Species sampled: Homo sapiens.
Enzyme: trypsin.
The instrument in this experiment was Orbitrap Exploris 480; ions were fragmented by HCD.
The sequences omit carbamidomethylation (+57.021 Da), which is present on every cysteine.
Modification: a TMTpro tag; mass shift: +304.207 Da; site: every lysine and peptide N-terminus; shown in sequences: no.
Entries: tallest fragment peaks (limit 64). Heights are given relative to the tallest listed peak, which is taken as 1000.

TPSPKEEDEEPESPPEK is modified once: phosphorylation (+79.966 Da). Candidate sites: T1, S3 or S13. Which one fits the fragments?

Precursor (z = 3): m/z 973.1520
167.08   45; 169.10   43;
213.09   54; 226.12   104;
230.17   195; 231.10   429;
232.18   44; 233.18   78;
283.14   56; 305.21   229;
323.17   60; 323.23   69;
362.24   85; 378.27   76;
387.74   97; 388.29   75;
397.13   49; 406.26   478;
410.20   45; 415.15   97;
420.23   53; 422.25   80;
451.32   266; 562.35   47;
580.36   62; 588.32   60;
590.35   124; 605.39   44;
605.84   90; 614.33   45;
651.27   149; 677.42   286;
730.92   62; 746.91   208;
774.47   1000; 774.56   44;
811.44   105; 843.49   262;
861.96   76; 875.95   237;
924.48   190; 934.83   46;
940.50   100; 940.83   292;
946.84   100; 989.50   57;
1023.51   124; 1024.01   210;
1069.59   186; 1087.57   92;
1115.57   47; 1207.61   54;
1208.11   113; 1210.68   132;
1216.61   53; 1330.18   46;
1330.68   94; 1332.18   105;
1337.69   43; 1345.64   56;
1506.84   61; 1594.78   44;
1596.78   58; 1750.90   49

The location is S13: TPSPKEEDEEPES[+79.9663]PPEK. b8++ at 746.91, b10++ at 875.95 and b11++ at 924.48 can be explained by S13 but not by S3. S13 fits b1 at 406.26, b8++ at 746.91 and b10++ at 875.95; the alternative, T1, fails to.

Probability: 99%
Annotation:
mz,ion
305.21,intact tag
378.27,a1
387.74,y4++
406.26,b1
422.25,y5-H3PO4++
451.32,y1
562.35,a3
580.36,y2
590.35,b3
677.42,y3
746.91,b8++
774.47,y4
811.44,b9++
843.49,y5-H3PO4
875.95,b10++
924.48,b11++
940.50,precursor-H3PO4+++
940.83,precursor-H3PO4+++ 13C
1023.51,b13-H3PO4++
1024.01,b13-H3PO4++ 13C
1069.59,y7-H3PO4
1115.57,y14-H3PO4++
1207.61,y16-H3PO4++
1208.11,y16-H3PO4++ 13C
1750.90,b10